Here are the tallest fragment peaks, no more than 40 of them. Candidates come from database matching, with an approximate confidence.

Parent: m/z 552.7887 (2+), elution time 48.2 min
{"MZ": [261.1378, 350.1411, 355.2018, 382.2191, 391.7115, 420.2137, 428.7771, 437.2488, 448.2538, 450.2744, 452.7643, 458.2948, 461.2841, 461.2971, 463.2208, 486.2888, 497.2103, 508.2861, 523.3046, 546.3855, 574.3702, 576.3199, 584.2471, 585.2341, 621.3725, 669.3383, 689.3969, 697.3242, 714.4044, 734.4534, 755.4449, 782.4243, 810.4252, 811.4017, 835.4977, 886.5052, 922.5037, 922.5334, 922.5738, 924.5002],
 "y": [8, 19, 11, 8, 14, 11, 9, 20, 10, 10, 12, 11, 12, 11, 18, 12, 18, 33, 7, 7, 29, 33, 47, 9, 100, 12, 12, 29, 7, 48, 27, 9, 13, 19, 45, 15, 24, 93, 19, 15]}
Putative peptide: SFDPHLILY
Chance of being right: 0.95
Mods: none
Chemical formula: C54H77N11O14
Precursor error: -2.1 ppm
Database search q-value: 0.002
Organism: Caulobacter vibrioides
Observed mass: 1103.563 Da
Specificity: one end was not made by the enzyme
Residues the ladder does not order: S1-D3, P4-H5, L8-Y9
Identified fragments:
* 350.1411 = b3
* 584.2471 = b5
* 669.3383 = a6
* 697.3242 = b6
* 755.4449 = y6
* 782.4243 = a7
* 810.4252 = b7

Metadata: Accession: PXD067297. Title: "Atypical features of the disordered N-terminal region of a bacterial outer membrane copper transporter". Sample source (organism): Caulobacter vibrioides NA1000. The sample: strain: NA1000; medium: PYE. The protease used was trypsin. Acquisition instrument: timsTOF Pro.